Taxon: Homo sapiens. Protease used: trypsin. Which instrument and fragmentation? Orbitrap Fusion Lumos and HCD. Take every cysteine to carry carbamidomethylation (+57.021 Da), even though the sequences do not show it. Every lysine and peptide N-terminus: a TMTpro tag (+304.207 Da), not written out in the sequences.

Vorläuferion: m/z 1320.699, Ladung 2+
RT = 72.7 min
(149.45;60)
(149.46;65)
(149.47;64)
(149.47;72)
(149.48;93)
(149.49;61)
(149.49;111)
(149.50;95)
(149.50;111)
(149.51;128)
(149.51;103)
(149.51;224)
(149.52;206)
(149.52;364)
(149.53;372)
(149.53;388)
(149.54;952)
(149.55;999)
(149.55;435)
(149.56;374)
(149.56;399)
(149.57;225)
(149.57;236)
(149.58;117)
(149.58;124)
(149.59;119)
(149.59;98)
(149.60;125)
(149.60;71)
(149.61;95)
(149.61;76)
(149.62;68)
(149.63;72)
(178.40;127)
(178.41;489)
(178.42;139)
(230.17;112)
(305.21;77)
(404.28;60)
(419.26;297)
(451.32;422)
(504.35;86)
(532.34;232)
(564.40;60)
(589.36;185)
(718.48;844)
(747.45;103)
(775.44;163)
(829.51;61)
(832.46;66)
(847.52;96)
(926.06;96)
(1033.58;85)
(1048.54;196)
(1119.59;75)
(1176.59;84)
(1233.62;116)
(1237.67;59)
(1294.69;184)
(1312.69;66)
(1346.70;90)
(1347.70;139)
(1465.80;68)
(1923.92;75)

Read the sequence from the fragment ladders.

The 2+ precursor ion, m/z 1320.699, has neutral mass 2639.383 Da.

In the y series, reading runs from the C-terminus and begins at water plus a proton (19.018):
y1 451.32: +432.30 = K(+304.21)
y2 564.40: +113.08 = L/I
y4 718.48: +154.08 = a mass that would fit G + P
y5 847.52: +129.04 = E
y(n) 1033.58: +186.06 = a mass that would fit W, or A + D, or E + G
y(n) 1237.67: +204.09 = a mass that would fit F + G
y(n) 1294.69: +57.02 = G
Between the last y ion and the whole peptide (MH+): 1345.70 = an unassigned stretch

b series | from N-terminus | start H+ (1.007):
b1 419.26: +418.25 = N with the terminal +304.21
b2 532.34: +113.08 = L/I
b3 589.36: +57.02 = G
b4 775.44: +186.08 = W
b5 832.46: +57.02 = G
b7 1048.54: +216.08 = a mass that would fit D + T, or E + S
b8 1176.59: +128.05 = Q
b9 1233.62: +57.03 = G
b10 1346.70: +113.08 = L/I

These singly charged ions give only part of the sequence: NLGWG{216.08}QGLG{204.09}{186.06}E{154.08}LK. Leu and Ile weigh the same, so both are written L.

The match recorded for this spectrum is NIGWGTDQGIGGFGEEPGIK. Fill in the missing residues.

Gap 216.08 -> TD (216.075)
Gap 204.09 -> GF (204.090)
Gap 186.06 -> GE (186.064)
Gap 154.08 -> PG (154.074)
Its calculated mass is 2639.384 Da, and the precursor gives 2639.383.

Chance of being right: 0.99
Interpreted peaks:
mz,ion
718.48,y4
451.32,y1
419.26,b1
532.34,b2
1048.54,b7
589.36,b3
1294.69,y10
775.44,b4
1347.70,b10 13C
1233.62,b9
747.45,a4
847.52,y5
1346.70,b10
504.35,a2
1033.58,y7
1176.59,b8
305.21,intact tag
832.46,b5
829.51,y5-18
564.40,y2
1237.67,y9